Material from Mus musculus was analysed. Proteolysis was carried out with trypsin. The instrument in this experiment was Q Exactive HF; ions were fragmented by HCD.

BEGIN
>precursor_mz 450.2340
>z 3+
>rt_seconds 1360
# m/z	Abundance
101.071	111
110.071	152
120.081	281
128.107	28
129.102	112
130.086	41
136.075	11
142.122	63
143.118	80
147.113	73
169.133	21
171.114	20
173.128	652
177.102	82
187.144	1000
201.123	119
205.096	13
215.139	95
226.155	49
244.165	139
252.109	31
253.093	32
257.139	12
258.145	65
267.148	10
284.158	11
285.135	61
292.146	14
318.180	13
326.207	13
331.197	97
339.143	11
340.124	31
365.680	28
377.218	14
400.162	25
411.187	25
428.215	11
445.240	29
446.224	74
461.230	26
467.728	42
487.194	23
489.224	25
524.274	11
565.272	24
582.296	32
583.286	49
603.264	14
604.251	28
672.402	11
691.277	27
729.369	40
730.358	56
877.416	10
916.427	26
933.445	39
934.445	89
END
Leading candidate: TLSLGFFHN[+0.9840]SPK - secure
PTMs: deamidation on N9; Chemical formula: C63H93N15O18; Monoisotopic mass: 1347.6823 Da; Precursor mass error: -1.6 ppm; Intensity explained: 86%; Protein's organism: Mus musculus
Fragment annotation: 110.07: imm H, 120.08: imm F, 129.10: y(1)-H2O, 130.09: y(1)-NH3, 143.12: int. LG-CO, 147.11: y(1), 171.11: int. LG, 173.13: int. LS-CO, 177.10: int. GF-CO, 187.14: a(2), 201.12: int. LS, 205.10: int. GF, 215.14: b(2), 226.16: y(2)-H2O, 244.17: y(2), 253.09: int. HN[+0.9840], 257.14: int. FH-CO, 258.15: int. SLG, 284.16: b(3)-H2O, 285.14: int. FH, 292.15: y(5)++, 318.18: int. LGF, 331.20: y(3), 340.12: int. HN[+0.9840]S, 365.68: y(6)++, 400.16: int. FHN[+0.9840], 428.22: y(4)-H2O, 446.22: y(4), 467.73: y(8)++, 487.19: int. FHN[+0.9840]S, 489.22: int. GFFH, 524.27: y(9)++, 565.27: y(5)-H2O, 583.29: y(5), 730.36: y(6), 877.42: y(7), 916.43: y(8)-H2O, 934.45: y(8)